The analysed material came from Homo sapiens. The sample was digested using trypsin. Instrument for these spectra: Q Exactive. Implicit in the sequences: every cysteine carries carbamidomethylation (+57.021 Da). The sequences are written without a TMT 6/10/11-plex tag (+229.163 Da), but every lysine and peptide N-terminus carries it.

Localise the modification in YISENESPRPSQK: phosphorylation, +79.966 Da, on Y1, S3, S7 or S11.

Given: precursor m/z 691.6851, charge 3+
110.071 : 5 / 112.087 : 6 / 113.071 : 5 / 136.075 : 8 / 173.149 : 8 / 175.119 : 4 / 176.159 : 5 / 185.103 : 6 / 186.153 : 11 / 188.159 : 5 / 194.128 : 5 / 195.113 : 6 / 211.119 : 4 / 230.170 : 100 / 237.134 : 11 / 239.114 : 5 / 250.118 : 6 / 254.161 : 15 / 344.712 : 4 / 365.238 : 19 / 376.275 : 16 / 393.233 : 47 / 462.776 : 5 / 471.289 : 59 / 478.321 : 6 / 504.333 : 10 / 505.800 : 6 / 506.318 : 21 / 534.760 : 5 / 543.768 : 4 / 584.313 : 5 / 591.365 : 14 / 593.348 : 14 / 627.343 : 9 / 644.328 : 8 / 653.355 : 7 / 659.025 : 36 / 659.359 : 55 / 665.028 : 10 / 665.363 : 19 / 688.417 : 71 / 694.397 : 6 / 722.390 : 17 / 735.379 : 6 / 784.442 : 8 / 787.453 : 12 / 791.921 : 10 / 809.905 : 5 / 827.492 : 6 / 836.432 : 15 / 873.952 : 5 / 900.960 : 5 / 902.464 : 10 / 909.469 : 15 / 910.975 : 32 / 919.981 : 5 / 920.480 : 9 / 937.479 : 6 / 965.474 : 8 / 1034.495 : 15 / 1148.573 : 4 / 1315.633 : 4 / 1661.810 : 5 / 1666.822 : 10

The assignment to S7 agrees with b3 at 593.348, b4 at 722.390 and b5 at 836.432, while the assignment to S3 does not. Compatible with y6(2+) at 471.289, y3 at 591.365 and y4 at 688.417: S7. Not compatible: S11. The ions b1 at 393.233, b2 at 506.318 and b4 at 722.390 fit S7 and not Y1. It is on S7, making the peptide YISENES[Phospho]PRPSQK.

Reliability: 99%
Identified fragments:
112.087: imm R-17
136.075: imm Y
230.170: tag ion
254.161: PR internal
344.712: y4(2+)
365.238: a1
376.275: y1
393.233: b1
462.776: y6-17(2+)
471.289: y6(2+)
478.321: a2
504.333: y2
505.800: y7-98(2+)
506.318: b2
591.365: y3
593.348: b3
627.343: y9-98(2+)
644.328: b9-98(2+)
659.025: parent-98(3+)
659.359: parent-98(3+)+i
688.417: y4
694.397: a4
722.390: b4
735.379: y11-98(2+)
791.921: y12-98(2+)
827.492: y5-17
836.432: b5
937.479: a6
965.474: b6
1034.495: b7-98